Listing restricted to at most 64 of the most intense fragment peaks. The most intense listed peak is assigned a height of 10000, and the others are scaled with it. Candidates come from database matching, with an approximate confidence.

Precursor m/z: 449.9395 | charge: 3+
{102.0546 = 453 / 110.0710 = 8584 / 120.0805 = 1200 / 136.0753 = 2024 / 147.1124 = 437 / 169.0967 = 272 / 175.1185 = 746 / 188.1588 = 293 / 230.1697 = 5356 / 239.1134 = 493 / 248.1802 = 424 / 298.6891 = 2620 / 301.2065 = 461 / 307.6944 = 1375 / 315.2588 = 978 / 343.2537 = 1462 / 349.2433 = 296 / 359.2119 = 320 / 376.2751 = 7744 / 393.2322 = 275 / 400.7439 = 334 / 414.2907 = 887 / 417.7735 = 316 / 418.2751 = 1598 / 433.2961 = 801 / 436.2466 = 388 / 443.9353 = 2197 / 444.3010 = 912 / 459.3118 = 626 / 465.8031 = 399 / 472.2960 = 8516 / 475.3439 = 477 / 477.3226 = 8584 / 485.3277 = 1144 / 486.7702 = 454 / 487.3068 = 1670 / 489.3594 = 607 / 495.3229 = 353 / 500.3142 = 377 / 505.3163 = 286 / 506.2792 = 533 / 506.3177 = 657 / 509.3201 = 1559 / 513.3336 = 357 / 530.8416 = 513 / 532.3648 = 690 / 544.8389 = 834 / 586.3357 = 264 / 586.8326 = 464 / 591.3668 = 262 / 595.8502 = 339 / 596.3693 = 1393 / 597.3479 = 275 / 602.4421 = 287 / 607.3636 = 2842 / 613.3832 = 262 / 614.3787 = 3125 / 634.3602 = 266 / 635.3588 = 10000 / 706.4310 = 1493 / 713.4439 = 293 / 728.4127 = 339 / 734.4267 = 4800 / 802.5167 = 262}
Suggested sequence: [TMT6plex]-IEYVHTK[TMT6plex] (confident, 99%)
Chemical formula: C57[13C]8H104N12[15N]2O16; Calculated monoisotopic mass: 1346.7964 Da; Share of listed intensity explained: 78%; Backbone bonds with an ion: 6 of 6; Species: Felis catus; Order not shown by the fragments: none
Peak identities:
m/z 102.05: imm. E
m/z 110.07: imm. H
m/z 136.08: imm. Y
m/z 230.17: cleaved tag
m/z 239.11: internal-HT
m/z 298.69: y3-H2O 2+
m/z 307.69: y3 2+
m/z 315.26: a1
m/z 343.25: b1
m/z 376.28: y1
m/z 436.25: b5 2+
m/z 443.94: parent-H2O 3+
m/z 444.30: a2
m/z 459.31: y2-H2O
m/z 472.30: b2
m/z 477.32: y2
m/z 486.77: b6 2+
m/z 596.37: y3-H2O
m/z 607.36: a3
m/z 614.38: y3
m/z 635.36: b3
m/z 706.43: a4
m/z 713.44: y4
m/z 734.43: b4

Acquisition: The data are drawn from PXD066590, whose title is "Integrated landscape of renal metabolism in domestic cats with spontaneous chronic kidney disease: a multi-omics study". The biological source of the sample is Felis catus. Recorded for this sample: material: kidney cortex. Cleaved with trypsin. Instrument: Orbitrap Fusion Lumos.